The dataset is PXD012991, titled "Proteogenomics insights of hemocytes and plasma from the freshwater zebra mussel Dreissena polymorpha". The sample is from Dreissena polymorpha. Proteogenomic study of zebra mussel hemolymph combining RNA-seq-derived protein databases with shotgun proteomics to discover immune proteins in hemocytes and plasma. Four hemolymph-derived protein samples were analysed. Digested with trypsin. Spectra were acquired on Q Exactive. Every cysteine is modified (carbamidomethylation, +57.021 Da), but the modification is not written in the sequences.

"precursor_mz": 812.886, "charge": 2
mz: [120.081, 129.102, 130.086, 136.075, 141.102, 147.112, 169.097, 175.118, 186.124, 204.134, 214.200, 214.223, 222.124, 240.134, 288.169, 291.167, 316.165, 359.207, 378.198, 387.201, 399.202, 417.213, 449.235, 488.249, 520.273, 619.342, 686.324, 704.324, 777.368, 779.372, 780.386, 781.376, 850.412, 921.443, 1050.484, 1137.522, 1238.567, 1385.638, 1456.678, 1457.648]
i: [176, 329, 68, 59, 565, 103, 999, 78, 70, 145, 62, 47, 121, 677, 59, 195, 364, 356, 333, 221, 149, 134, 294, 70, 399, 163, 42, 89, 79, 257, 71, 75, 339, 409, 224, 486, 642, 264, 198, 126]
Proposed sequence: APAFTSEAACVAASSGK
Probability: 99%
Elemental formula: C68H109N19O25S | Calculated monoisotopic mass: 1623.7563 Da | Backbone bonds with an ion: 16 of 16 | From protein: Protein DD3-3 (DPMN_035789, A0A9D4MAC3) | Protein's organism: Dreissena polymorpha | Observed mass: 1623.757 Da
Matched peaks: imm. F at 120.081; y1-H2O at 129.102; y1-NH3 at 130.086; a2 at 141.102; y1 at 147.112; b2 at 169.097; y2-H2O at 186.124; y2 at 204.134; b3-H2O at 222.124; b3 at 240.134; y3 at 291.167; int. PAF at 316.165; a4 at 359.207; y4 at 378.198; b4 at 387.201; int. PAFT at 417.213; y5 at 449.235; b5 at 488.249; y6 at 520.273; y7 at 619.342; b7 at 704.324; y16^2 at 777.368; y8 at 779.372; y9 at 850.412; y10 at 921.443; y11 at 1050.484; y12 at 1137.522; y13 at 1238.567; y14 at 1385.638; y15 at 1456.678